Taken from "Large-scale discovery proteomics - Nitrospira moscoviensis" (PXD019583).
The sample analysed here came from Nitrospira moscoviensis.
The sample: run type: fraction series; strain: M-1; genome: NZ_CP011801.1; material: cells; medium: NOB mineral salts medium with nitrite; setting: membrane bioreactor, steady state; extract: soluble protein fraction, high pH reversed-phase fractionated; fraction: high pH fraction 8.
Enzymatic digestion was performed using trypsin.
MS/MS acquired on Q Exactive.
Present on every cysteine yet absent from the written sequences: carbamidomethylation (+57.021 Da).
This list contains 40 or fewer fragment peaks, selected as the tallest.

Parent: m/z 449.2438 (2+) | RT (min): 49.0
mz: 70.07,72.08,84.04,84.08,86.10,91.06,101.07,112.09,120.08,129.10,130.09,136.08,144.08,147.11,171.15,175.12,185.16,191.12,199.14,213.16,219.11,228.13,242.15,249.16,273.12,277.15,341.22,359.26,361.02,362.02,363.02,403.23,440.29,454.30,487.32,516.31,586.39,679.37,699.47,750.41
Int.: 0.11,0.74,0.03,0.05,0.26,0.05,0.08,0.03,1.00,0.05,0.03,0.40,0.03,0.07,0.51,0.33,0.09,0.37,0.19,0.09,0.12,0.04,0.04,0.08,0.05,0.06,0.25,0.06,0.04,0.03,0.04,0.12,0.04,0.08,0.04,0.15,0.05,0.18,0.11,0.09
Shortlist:
- FAYLIDR [confident]
Calculated monoisotopic mass: 896.4756 Da
Intensity explained: 52%
Bond coverage: 5 of 6
Measured neutral mass: 896.473 Da
Residues whose order the peaks leave open: I5-D6
Identified fragments:
immonium F 120.08
immonium Y 136.08
a(2) 191.12
y(1) 175.12
immonium L/I 86.10
y(5) 679.37
y(4) 516.31
b(2) 219.11
y(3) 403.23
y(6) 750.41
internal-YL-CO 249.16
internal-YL 277.15
y(2)-NH3 273.12
immonium R-NH3 112.09